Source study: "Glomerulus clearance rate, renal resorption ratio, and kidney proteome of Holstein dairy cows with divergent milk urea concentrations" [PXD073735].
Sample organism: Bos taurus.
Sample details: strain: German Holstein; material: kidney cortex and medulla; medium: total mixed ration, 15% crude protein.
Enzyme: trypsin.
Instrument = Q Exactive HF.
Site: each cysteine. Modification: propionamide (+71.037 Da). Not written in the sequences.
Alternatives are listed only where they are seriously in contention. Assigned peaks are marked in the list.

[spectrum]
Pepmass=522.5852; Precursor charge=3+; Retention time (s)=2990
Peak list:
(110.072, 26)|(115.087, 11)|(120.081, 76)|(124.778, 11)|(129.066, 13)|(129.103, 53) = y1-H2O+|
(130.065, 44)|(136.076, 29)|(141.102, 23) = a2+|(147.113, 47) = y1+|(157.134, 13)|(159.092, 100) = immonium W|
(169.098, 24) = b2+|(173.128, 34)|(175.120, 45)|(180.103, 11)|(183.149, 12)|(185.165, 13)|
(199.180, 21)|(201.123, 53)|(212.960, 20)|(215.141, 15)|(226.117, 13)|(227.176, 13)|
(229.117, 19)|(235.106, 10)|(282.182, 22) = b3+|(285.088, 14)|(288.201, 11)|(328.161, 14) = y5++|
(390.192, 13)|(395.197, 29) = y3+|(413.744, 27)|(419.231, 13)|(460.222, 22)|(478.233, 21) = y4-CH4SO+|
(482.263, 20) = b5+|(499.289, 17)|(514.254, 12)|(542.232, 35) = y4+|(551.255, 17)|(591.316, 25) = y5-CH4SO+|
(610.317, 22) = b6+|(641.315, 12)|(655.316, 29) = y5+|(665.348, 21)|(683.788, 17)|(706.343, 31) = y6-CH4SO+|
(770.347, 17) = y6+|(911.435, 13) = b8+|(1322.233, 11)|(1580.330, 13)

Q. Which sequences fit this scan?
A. APLAEQWDLM(ox)TM(ox)K
Estimated confidence: confident

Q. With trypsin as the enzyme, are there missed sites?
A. None.

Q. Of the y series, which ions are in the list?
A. y1, y3, y4, y5 and y6.

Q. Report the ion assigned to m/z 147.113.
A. m/z 147.113 is identified as y1+, representing the last residue (K), charge 1+.